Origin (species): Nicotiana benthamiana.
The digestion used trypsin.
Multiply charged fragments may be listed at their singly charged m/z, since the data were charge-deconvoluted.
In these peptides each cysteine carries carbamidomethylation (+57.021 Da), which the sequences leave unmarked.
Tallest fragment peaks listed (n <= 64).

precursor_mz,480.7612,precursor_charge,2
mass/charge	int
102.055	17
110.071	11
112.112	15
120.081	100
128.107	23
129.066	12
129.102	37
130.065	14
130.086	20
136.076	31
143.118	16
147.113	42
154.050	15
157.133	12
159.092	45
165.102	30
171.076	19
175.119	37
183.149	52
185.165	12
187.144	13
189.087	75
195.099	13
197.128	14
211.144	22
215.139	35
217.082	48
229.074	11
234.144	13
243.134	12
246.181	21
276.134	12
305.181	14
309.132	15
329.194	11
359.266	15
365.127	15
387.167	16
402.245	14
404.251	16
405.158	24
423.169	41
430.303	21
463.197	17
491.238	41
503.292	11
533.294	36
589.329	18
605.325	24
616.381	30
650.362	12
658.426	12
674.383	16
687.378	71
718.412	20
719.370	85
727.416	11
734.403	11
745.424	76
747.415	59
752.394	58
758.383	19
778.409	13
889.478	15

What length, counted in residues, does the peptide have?
It contains 9 residues.

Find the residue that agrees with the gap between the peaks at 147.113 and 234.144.
The step is 87.031; serine (S) has residue mass 87.032 and matches it.

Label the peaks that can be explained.
102.055 [imm(E)], 129.066 [b2], 129.102 [y1-H2O], 130.086 [y1-NH3], 147.113 [y1], 159.092 [imm(W)], 234.144 [y2], 305.181 [y3], 404.251 [y4], 533.294 [y5], 719.370 [y6], 889.478 [y8]

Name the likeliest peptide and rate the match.
  AGLWEVASK (0.99)